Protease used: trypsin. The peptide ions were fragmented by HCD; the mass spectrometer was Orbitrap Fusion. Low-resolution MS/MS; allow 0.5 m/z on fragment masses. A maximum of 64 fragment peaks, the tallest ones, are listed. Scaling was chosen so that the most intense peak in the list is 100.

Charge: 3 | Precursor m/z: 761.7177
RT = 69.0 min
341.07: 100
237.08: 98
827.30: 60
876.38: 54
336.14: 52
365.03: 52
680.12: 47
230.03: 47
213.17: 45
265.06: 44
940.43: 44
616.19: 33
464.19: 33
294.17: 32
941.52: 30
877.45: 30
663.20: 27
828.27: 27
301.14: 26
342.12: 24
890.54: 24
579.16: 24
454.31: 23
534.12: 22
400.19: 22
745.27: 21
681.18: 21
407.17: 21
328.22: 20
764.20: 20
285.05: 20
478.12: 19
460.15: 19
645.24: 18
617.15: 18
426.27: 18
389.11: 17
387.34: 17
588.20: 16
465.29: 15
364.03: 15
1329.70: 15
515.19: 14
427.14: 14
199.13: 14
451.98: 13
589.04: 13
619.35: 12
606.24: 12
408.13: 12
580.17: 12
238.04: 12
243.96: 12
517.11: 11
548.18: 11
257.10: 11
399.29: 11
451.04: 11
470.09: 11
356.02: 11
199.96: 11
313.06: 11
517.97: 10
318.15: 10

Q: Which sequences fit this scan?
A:
1. TYAAAQGVQPDQIIFTDVAM(ox)K: high

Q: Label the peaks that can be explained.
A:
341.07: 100 [unknown]
237.08: 98 [a2]
827.30: 60 [y7]
876.38: 54 [unknown]
336.14: 52 [b3]
365.03: 52 [y3]
680.12: 47 [y6]
230.03: 47 [unknown]
213.17: 45 [unknown]
265.06: 44 [b2]
940.43: 44 [y8]
616.19: 33 [b12^2+]
464.19: 33 [y4]
294.17: 32 [y2]
941.52: 30 [y8 13C]
877.45: 30 [unknown]
663.20: 27 [b7 or y6-17]
828.27: 27 [y7 13C]
301.14: 26 [unknown]
342.12: 24 [unknown]
890.54: 24 [b9]
579.16: 24 [y5]
454.31: 23 [unknown]
534.12: 22 [unknown]
400.19: 22 [unknown]
745.27: 21 [b8-17]
681.18: 21 [y6 13C]
407.17: 21 [b4]
328.22: 20 [unknown]
764.20: 20 [unknown]
285.05: 20 [unknown]
478.12: 19 [b5]
460.15: 19 [b5-18]
645.24: 18 [b7-18]
617.15: 18 [unknown]
426.27: 18 [unknown]
389.11: 17 [b4-18]
387.34: 17 [unknown]
588.20: 16 [b6-18]
465.29: 15 [unknown]
364.03: 15 [unknown]
1329.70: 15 [unknown]
515.19: 14 [unknown]
427.14: 14 [unknown]
199.13: 14 [unknown]
451.98: 13 [unknown]
589.04: 13 [unknown]
619.35: 12 [unknown]
606.24: 12 [b6]
408.13: 12 [unknown]
580.17: 12 [y5 13C]
238.04: 12 [unknown]
243.96: 12 [unknown]
517.11: 11 [unknown]
548.18: 11 [unknown]
257.10: 11 [unknown]
399.29: 11 [unknown]
451.04: 11 [unknown]
470.09: 11 [unknown]
356.02: 11 [unknown]
199.96: 11 [unknown]
313.06: 11 [unknown]
517.97: 10 [unknown]
318.15: 10 [b3-18]